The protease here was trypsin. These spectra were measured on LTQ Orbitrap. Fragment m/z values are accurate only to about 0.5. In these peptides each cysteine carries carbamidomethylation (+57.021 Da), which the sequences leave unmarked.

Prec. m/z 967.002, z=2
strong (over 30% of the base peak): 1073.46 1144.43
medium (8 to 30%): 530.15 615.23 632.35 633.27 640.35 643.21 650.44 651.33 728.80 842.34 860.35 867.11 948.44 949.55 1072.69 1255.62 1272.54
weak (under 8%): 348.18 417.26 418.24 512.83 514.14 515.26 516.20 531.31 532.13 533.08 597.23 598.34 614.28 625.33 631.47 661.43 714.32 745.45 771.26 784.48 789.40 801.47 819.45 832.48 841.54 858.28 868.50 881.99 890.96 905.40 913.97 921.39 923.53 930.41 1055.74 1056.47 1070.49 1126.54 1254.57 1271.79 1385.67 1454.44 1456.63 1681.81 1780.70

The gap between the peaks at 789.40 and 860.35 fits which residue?
The gap equals 70.95 and corresponds to alanine (A), which has a residue mass of 71.04.

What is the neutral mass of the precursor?
1931.989 Da, the result of (m/z minus 1.00728) times 2.

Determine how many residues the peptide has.
Its length is 17 residues.

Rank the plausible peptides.
TVFEALQAPACHENLVK(+6.02) (0.99)

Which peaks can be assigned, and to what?
b5-H2O 530.15
b5-H2O 13C 531.31
a6 633.27
b6-H2O 643.21
y13++ 728.80
y6 745.45
b7-H2O 771.26
b7 789.40
b8-H2O 842.34
b8 860.35
y15++ 867.11
y7 905.40
y9-NH3 1056.47
y9 1073.46
y10-H2O 1126.54
y10 1144.43
y11-H2O 1254.57
y11-NH3 1255.62
y11 1272.54
y12 1385.67
y13 1456.63
b15 1681.81
b16 1780.70

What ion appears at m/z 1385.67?
m/z 1385.67 corresponds to y12, i.e. the last 12 residues (LQAPACHENLVK), charge 1+.